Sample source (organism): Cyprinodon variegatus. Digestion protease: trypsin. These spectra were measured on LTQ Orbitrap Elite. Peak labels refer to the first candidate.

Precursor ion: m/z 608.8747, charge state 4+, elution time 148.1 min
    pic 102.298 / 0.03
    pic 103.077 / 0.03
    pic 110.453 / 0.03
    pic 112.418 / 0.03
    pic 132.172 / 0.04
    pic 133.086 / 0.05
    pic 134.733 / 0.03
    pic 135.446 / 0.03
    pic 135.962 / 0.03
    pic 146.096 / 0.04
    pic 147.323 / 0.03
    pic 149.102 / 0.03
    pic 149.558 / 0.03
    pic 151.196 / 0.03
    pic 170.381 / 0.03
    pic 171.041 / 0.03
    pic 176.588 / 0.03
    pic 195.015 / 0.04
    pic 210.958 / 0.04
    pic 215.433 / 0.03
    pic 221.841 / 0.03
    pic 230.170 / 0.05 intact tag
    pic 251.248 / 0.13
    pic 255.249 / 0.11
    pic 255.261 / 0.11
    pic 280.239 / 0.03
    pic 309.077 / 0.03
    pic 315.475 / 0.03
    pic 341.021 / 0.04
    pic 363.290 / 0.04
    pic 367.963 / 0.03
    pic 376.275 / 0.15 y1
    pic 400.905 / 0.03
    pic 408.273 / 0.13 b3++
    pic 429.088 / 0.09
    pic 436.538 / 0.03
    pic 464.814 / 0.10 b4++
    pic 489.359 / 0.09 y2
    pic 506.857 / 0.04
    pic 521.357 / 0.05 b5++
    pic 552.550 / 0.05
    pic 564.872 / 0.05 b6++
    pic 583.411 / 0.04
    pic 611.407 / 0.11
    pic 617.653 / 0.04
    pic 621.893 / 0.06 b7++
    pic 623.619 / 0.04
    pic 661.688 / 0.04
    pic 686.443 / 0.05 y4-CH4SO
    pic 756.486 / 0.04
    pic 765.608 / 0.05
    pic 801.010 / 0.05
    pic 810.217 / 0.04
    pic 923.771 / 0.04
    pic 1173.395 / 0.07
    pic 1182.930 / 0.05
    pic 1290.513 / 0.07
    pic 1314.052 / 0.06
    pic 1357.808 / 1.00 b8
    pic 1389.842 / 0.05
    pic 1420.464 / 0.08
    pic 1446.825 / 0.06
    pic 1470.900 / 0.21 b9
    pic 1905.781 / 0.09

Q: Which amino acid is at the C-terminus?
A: It is lysine (K).

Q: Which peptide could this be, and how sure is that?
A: [TMT6plex]-K[TMT6plex]LDILSNDLVINM[Oxidation]IK[TMT6plex], highly likely, 90%; [TMT6plex]-K[TMT6plex]LDILSNDLVINM[Oxidation]LK[TMT6plex], less likely, 10%
Mass alone cannot separate the I and L versions.

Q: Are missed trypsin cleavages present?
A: The count is 1, after K1.

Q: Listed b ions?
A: b3, b4, b5, b6, b7, b8 and b9.

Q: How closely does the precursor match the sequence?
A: The error is +0.2 ppm relative to the theoretical m/z of 608.8746.